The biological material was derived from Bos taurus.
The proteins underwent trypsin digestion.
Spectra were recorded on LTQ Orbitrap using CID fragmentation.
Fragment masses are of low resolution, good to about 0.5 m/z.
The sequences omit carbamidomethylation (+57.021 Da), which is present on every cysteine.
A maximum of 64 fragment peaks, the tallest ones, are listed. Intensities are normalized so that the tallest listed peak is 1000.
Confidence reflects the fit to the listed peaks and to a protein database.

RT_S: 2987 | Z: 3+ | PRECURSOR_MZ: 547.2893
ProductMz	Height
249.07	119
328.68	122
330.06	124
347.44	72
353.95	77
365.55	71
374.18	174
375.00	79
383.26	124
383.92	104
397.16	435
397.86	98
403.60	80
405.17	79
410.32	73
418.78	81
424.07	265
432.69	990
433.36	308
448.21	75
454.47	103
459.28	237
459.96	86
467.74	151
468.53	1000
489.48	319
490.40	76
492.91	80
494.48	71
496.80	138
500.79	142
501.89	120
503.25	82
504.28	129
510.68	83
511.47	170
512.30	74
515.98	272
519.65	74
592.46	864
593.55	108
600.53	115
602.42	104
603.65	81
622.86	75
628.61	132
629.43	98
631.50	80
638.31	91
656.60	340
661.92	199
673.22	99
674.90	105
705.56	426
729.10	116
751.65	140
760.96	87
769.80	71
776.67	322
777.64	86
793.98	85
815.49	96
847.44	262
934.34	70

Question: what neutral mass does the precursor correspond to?
1638.846 Da, from (m/z − 1.00728) × 3.

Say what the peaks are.
347.44 y3, 448.21 y4, 592.46 y6, 705.56 y7, 776.67 y8, 492.91 y10²⁺, 656.60 b5, 432.69 b7²⁺, 468.53 b8²⁺, 489.48 b14³⁺, 511.47 b4-NH3, 397.16 b6²⁺ or b3-H2O, 512.30 b4-NH3 iso1, 593.55 y6 iso1, 777.64 y8 iso1

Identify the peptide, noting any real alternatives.
ERELQHAALGSTATR (prob. 0.99)

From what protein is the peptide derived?
Secretory carrier-associated membrane protein 3 (SCAMP3, Q58DR5), residues 117 to 131.

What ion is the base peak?
The peak at m/z 468.53 is assigned to b8²⁺, which represents the first 8 residues (ERELQHAA), charge 2+.